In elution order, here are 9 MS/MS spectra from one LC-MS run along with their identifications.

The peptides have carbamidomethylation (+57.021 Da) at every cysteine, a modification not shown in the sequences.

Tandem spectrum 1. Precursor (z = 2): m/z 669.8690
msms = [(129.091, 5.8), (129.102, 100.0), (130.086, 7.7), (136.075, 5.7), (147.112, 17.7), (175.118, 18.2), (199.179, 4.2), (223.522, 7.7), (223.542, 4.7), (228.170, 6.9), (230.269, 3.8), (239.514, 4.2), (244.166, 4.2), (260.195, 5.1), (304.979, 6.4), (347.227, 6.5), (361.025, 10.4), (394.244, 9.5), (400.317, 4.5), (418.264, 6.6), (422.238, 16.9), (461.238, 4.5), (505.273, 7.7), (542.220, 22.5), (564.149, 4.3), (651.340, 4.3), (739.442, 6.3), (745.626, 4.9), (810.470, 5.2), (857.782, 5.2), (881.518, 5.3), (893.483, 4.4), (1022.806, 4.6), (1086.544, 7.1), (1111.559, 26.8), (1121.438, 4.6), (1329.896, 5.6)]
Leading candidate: VKDDAAAHIASLK
Confidence: 99%
Cleavages seen: 8 of 12
Ion assignments: [(129.102, "y1-18"), (1111.559, "y11"), (147.112, "y1"), (130.086, "y1-17"), (228.170, "b2"), (418.264, "y4"), (347.227, "y3"), (739.442, "y7"), (881.518, "y9"), (810.470, "y8"), (260.195, "y2"), (461.238, "b9(2+)")]

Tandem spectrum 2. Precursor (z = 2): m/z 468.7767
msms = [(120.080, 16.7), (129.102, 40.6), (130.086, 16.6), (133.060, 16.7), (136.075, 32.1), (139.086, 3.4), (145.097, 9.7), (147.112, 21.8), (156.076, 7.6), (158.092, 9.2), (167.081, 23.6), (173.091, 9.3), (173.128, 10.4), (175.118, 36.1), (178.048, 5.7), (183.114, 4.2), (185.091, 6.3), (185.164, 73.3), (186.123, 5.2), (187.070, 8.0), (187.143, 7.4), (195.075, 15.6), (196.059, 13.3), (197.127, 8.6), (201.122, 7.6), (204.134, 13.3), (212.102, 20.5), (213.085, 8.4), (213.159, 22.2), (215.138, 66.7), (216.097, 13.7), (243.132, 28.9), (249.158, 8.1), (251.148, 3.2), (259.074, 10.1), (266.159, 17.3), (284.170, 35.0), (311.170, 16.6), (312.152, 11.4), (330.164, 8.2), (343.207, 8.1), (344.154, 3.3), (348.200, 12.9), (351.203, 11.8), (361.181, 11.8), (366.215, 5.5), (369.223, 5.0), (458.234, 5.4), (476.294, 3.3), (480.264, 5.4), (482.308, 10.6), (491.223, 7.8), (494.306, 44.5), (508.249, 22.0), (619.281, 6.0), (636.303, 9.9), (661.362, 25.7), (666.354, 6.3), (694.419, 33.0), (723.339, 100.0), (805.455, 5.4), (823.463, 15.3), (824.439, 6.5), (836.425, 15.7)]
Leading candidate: LESLPLHK
Confidence: 99%
Cleavages seen: 6 of 7
Ion assignments: [(215.138, "a2"), (494.306, "y4"), (129.102, "y1-18"), (284.170, "y2"), (694.419, "y6"), (243.132, "b2"), (147.112, "y1"), (266.159, "y2-18"), (130.086, "y1-17"), (823.463, "y7"), (348.200, "int PLH"), (312.152, "b3-18"), (330.164, "b3"), (805.455, "y7-18"), (476.294, "y4-18")]

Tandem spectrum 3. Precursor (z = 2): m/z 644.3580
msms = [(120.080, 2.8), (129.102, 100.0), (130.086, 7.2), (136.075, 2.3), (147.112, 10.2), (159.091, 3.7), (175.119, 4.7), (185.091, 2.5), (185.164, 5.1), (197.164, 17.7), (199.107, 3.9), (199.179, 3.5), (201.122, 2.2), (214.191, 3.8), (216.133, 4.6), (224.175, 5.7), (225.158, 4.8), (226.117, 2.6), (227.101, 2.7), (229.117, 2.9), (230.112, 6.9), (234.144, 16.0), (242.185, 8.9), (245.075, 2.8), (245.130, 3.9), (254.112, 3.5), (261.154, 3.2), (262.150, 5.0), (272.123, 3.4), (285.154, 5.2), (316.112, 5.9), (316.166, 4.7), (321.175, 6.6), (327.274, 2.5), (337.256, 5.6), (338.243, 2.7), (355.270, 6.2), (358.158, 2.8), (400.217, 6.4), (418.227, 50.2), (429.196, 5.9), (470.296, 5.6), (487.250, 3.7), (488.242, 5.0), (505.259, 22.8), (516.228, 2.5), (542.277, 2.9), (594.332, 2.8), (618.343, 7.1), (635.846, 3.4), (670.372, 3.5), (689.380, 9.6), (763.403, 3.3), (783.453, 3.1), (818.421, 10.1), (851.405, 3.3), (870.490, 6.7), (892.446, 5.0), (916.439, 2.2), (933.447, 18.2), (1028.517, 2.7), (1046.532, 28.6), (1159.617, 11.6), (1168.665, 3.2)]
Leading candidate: KLLDEALSPSSK
Confidence: 99%
Cleavages seen: 11 of 11
Ion assignments: [(129.102, "y1-18"), (418.227, "y4"), (1046.532, "y10"), (505.259, "y5"), (933.447, "y9"), (234.144, "y2"), (1159.617, "y11"), (147.112, "y1"), (818.421, "y8"), (689.380, "y7"), (242.185, "b2"), (130.086, "y1-17"), (618.343, "y6"), (870.490, "b8"), (321.175, "y3"), (400.217, "y4-18"), (355.270, "b3"), (429.196, "int LDEA"), (316.112, "int DEA"), (224.175, "b2-18"), (470.296, "b4"), (337.256, "b3-18"), (225.158, "b2-17"), (216.133, "y2-18"), (214.191, "a2"), (487.250, "y5-18"), (254.112, "int SPS-18"), (670.372, "b6"), (272.123, "int SPS"), (635.846, "p-17(2+)"), (783.453, "b7"), (229.117, "int LD"), (358.158, "int LDE"), (245.075, "int DE"), (1028.517, "y10-18"), (338.243, "b3-17"), (327.274, "a3"), (185.091, "int SP"), (201.122, "int LS")]
Apparently also in the isolation window: LGNIEFKPESR, 2+, precursor 645.34. Ions: y1 175.119, y2 262.150, b3 285.154, y4 488.242, y6 763.403, y7 892.446

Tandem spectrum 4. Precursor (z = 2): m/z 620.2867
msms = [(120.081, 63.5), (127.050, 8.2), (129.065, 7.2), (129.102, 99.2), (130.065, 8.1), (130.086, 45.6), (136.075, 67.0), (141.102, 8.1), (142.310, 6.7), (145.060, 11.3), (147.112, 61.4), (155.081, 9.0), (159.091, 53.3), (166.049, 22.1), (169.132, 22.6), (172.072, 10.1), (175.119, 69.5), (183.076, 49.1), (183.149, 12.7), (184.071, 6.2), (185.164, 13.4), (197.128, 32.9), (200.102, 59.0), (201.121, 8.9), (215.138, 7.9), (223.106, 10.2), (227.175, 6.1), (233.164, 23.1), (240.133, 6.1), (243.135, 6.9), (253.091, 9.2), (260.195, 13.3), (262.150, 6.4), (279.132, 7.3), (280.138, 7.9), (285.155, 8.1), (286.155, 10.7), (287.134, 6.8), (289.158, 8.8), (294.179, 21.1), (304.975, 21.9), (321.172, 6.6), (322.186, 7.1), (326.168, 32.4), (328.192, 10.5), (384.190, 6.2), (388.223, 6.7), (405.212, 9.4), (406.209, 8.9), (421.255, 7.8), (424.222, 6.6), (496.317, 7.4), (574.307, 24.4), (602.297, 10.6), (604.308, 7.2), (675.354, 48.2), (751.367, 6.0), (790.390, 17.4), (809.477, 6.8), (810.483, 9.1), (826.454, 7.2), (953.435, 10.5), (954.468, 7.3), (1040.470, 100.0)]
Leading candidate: AQSYDTWVNR
Confidence: 99%
Cleavages seen: 8 of 9
Ion assignments: [(1040.470, "y8"), (175.119, "y1"), (136.075, "Imm-Y"), (200.102, "b2"), (159.091, "Imm-W"), (183.076, "b2-17"), (675.354, "y5"), (574.307, "y4"), (790.390, "y6"), (286.155, "int WV"), (953.435, "y7"), (289.158, "y2"), (287.134, "b3"), (388.223, "y3")]

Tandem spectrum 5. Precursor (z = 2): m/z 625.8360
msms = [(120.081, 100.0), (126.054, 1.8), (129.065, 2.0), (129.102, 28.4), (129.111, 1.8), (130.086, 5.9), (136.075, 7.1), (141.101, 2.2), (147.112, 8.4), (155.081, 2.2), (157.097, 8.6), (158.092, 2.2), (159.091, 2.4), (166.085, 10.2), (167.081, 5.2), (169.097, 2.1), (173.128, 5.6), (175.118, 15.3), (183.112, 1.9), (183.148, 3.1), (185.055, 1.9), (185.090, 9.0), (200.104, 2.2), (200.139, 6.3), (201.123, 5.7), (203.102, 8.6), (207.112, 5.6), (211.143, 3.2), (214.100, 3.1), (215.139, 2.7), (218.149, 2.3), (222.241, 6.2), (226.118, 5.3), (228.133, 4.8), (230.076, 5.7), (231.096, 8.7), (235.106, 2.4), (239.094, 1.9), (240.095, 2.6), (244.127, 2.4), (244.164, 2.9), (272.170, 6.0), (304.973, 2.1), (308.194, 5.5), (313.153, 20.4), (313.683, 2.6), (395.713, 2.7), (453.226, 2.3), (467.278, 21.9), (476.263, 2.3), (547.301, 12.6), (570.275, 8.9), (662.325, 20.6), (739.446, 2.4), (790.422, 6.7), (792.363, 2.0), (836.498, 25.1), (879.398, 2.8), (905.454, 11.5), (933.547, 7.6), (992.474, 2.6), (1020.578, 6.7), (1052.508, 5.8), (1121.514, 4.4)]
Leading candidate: TESPPLPASVPR
Confidence: 99%
Cleavages seen: 7 of 11
Ion assignments: [(836.498, "y8"), (467.278, "y9(2+)"), (175.118, "y1"), (231.096, "b2"), (203.102, "a2"), (933.547, "y9"), (1020.578, "y10"), (272.170, "y2"), (308.194, "int PPL"), (313.683, "y6(2+)"), (739.446, "y7"), (158.092, "y1-17"), (129.111, "Imm-R")]

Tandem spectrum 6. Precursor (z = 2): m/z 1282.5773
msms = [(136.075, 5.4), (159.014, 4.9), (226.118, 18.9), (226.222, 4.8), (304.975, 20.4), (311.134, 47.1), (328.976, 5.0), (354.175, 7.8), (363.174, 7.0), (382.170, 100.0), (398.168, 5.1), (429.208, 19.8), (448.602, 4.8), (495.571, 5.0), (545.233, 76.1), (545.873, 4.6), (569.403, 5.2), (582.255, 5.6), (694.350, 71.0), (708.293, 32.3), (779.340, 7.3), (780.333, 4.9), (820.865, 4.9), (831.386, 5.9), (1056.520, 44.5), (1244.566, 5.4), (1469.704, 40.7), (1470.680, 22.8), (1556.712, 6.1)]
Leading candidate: [Gln->pyro-Glu]-QQAAYYAQTSPQGMPQHPPAPQGQ
Confidence: 90%
Cleavages seen: 11 of 23
Ion assignments: [(382.170, "b4"), (545.233, "b5"), (694.350, "y7"), (311.134, "b3"), (1056.520, "y10"), (1469.704, "y14"), (708.293, "b6"), (429.208, "y4"), (226.118, "int PQ"), (354.175, "a4"), (779.340, "b7"), (363.174, "int PQH"), (1556.712, "y15"), (1244.566, "y12"), (136.075, "Imm-Y"), (398.168, "int AYY"), (820.865, "y16-17(2+)")]

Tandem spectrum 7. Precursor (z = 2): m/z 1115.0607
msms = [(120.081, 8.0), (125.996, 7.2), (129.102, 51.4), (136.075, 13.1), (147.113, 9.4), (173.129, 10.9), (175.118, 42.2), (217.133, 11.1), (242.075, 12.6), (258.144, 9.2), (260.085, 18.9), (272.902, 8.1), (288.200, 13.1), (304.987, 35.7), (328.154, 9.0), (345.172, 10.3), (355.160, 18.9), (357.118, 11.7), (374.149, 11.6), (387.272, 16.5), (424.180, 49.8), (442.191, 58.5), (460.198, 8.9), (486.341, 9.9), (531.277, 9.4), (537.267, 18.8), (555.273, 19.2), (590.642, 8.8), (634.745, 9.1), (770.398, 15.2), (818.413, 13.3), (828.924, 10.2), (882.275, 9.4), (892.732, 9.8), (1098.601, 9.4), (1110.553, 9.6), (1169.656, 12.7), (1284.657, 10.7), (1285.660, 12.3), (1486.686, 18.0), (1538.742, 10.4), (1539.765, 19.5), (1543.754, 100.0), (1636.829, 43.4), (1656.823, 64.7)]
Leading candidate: DGSISILGSDDATTCHIVVLR
Confidence: 99%
Cleavages seen: 11 of 20
Ion assignments: [(1543.754, "y14"), (1656.823, "y15"), (442.191, "b5-18"), (175.118, "y1"), (555.273, "b6-18"), (260.085, "b3"), (355.160, "b4-18"), (387.272, "y3"), (288.200, "y2"), (1169.656, "y10"), (242.075, "b3-18"), (1285.660, "y11 iso1"), (1284.657, "y11"), (345.172, "int GSIS"), (828.924, "y15(2+)"), (486.341, "y4"), (1098.601, "y9"), (258.144, "int GSI"), (460.198, "b5")]

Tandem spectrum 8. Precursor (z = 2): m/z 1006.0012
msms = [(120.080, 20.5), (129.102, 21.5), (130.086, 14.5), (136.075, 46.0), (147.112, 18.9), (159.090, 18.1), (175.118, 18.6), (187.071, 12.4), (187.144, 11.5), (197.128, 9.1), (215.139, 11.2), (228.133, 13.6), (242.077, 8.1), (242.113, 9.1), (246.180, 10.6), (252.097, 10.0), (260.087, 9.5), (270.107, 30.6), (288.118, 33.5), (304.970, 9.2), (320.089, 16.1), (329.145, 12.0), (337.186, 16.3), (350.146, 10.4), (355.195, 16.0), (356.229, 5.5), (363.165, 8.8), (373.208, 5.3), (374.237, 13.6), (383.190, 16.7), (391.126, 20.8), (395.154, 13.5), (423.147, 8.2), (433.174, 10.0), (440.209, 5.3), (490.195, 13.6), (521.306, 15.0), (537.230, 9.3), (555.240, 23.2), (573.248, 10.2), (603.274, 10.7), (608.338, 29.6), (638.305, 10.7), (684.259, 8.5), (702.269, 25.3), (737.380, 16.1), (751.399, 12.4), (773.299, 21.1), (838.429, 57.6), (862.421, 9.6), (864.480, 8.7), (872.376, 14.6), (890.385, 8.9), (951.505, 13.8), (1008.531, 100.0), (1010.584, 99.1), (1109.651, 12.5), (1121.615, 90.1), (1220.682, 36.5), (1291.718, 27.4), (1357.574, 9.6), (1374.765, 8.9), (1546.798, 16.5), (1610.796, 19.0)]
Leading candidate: EGTIGDM[Oxidation]AVLGITESFQVK
Confidence: 99%
Cleavages seen: 16 of 18
Ion assignments: [(1008.531, "y9"), (1121.615, "y10"), (838.429, "y7"), (1220.682, "y11"), (288.118, "b3"), (270.107, "b3-18"), (608.338, "y5"), (1291.718, "y12"), (702.269, "b7-18"), (555.240, "b6-18"), (129.102, "y1-18"), (391.126, "int GDM[Oxidation]A"), (120.080, "Imm-F"), (1610.796, "y15"), (147.112, "y1"), (383.190, "b4-18"), (1546.798, "y15-64"), (737.380, "y6"), (320.089, "int GDM[Oxidation]"), (521.306, "y4"), (872.376, "b9-18"), (130.086, "y1-17"), (951.505, "y8"), (374.237, "y3"), (228.133, "int QV"), (187.071, "b2"), (187.144, "int TI-28"), (215.139, "int TI"), (246.180, "y2"), (573.248, "b6"), (433.174, "int IGDM[Oxidation]"), (197.128, "int TI-18"), (890.385, "b9"), (1374.765, "y13-64"), (363.165, "int SFQ"), (356.229, "y3-18"), (440.209, "b5-18")]

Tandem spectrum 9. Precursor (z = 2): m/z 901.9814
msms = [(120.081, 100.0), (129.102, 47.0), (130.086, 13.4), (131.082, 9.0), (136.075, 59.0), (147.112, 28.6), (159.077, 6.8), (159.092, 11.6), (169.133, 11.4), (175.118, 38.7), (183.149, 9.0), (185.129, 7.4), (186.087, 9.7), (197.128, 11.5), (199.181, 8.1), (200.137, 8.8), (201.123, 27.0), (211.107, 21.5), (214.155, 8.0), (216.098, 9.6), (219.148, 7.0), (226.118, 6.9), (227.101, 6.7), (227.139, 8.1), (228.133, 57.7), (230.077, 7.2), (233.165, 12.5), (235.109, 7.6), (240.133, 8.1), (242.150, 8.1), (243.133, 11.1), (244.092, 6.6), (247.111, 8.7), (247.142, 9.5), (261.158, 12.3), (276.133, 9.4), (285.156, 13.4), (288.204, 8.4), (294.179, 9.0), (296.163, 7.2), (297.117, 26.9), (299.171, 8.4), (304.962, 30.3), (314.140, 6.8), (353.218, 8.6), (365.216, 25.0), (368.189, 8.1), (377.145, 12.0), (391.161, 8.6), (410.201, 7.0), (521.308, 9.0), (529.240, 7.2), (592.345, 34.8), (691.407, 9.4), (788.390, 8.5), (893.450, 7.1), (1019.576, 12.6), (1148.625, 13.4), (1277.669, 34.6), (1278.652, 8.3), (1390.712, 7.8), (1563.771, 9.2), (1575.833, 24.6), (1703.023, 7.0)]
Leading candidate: VQGGALEESQLVAGVAFK
Confidence: 99%
Cleavages seen: 11 of 17
Ion assignments: [(120.081, "Imm-F"), (228.133, "b2"), (129.102, "y1-18"), (592.345, "y6"), (1277.669, "y12"), (147.112, "y1"), (365.216, "y3"), (1575.833, "y16"), (211.107, "b2-17"), (130.086, "y1-17"), (1148.625, "y11"), (285.156, "b3"), (1019.576, "y10"), (243.133, "int LE"), (186.087, "int QG"), (216.098, "int SQ"), (691.407, "y7"), (294.179, "y2"), (521.308, "y5"), (200.137, "a2"), (299.171, "int GGAL"), (242.150, "int QL"), (214.155, "int QL-28"), (185.129, "int AL")]

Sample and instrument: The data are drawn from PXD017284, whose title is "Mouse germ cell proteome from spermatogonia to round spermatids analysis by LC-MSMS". Sample organism: Mus musculus. Conditions of this sample: material: male germ cells; fraction: fraction 2. Proteins were subjected to digestion with trypsin. Acquisition details: instrument Q Exactive HF, fragmentation HCD.